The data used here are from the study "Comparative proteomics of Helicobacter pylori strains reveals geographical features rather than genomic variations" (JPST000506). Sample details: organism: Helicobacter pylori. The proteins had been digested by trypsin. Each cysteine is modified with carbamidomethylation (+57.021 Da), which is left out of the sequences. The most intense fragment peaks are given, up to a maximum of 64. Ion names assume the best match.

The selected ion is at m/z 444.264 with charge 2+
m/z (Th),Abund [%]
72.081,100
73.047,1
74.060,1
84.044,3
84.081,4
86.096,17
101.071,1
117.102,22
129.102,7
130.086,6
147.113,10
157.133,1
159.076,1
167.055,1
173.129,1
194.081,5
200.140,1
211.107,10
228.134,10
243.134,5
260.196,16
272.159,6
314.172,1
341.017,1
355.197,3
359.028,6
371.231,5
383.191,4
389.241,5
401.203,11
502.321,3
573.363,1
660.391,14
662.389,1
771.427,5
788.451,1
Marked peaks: 147.11 is y(1) +K, 260.20 is y(2) +I, 389.24 is y(3) +E, 502.32 is y(4) +I, 573.36 is y(5) +A, 660.39 is y(6) +S, 788.45 is y(7) +Q, 228.13 is b(2) +VQ, 129.10 is y(1)-18, 130.09 is y(1)-17, 371.23 is y(3)-18, 771.43 is y(7)-17, 211.11 is b(2)-17, 200.14 is a(2), 159.08 is internal SA, 243.13 is internal IE, 272.16 is internal SAI, 314.17 is internal AIE, 401.20 is internal SAIE, 72.08 is imm V, 84.04 is imm E-18, 84.08 is imm K-17, 86.10 is imm L/I, 101.07 is imm Q
Proposed peptide: VQSAIEIK (prob. 0.99)
Theoretical neutral mass: 886.5124 Da
Intensity explained: 84%
Cleavages seen: 7 of 7
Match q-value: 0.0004
Measured neutral mass: 886.513 Da
Residues whose order the peaks leave open: none